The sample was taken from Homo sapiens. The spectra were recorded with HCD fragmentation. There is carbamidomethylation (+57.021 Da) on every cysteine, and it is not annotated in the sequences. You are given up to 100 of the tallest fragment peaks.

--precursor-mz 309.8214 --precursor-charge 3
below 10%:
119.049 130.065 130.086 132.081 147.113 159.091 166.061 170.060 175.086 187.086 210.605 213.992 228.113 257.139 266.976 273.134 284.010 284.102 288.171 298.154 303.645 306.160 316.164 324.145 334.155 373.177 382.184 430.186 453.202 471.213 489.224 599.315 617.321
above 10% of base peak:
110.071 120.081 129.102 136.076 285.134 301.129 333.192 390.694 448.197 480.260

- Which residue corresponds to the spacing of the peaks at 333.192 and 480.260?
  The interval measures 147.068 and matches phenylalanine (F), residue mass 147.068.

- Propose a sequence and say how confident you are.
  - FYHFWK: near certain

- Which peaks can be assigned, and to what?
  120.081: imm(F)
301.129: int(YH)
136.076: imm(Y)
480.260: y3
448.197: b3
110.071: imm(H)
333.192: y2
285.134: int(HF)
390.694: y5++
129.102: y1-H2O
273.134: int(YH-CO)
617.321: y4
147.113: y1
130.086: y1-NH3
306.160: int(FW-CO)
334.155: int(FW)
257.139: int(HF-CO)
159.091: imm(W)
471.213: int(HFW)
382.184: y5-NH3++
430.186: b3-H2O
316.164: y2-NH3